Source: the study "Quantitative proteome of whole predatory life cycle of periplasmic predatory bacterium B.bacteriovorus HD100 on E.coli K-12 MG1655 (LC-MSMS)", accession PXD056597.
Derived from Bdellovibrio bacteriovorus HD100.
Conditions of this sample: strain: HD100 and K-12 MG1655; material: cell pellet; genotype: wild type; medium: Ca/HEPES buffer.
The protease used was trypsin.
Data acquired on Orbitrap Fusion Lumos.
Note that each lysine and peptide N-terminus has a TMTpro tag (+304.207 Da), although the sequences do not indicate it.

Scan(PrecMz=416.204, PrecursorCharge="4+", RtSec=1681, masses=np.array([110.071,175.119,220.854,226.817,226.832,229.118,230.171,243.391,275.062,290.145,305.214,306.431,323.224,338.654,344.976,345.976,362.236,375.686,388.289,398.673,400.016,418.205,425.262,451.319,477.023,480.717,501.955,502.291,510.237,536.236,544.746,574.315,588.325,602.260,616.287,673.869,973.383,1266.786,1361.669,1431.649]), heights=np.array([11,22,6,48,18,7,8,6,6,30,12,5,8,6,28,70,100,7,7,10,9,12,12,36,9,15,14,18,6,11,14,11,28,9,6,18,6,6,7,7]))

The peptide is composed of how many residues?
The peptide has 11 residues.

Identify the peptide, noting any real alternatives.
GPDQFHDRDDR - 99%

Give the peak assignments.
175.119  y1 +R
290.145  y2 +D
338.654  y5++ +DRD
480.717  y7++ +FH
544.746  y8++ +Q
602.260  y9++ +D
362.236  b1 +G
574.315  b3 +PD
398.673  y6-NH3++
536.236  y8-NH3++
110.071  immonium H
305.214  intact tag

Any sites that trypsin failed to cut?
1 altogether: after R8.